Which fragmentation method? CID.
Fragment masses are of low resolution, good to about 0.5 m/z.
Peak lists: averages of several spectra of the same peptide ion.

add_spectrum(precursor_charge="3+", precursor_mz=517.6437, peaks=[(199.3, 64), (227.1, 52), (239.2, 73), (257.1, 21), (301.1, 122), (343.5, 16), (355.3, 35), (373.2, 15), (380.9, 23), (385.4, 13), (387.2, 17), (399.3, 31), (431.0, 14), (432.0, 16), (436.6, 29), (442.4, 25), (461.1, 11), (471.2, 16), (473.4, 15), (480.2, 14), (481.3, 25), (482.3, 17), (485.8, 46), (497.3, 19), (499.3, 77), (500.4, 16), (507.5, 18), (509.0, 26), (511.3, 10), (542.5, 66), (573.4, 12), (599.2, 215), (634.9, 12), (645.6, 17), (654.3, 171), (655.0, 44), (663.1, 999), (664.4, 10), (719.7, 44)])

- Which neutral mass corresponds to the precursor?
  Neutral mass: 1549.909 Da; formula: (m/z − 1.00728) × 3.

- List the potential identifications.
  IIQILNGLLFNHR
Posterior probability: 99%
Other contenders: none in contention

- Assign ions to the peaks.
  199.3	a2
227.1	b2
355.3	b3
442.4	y11+++
485.8	y8++
542.5	y9++
599.2	y10++
654.3	y11-NH3++ or y11-H2O++
663.1	y11++
719.7	y12++

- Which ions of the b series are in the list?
  b2 and b3.

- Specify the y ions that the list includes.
  y8, y9, y10, y11 and y12.

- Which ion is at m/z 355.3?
  Assignment for m/z 355.3: b3, i.e. the first 3 residues (IIQ), charge 1+.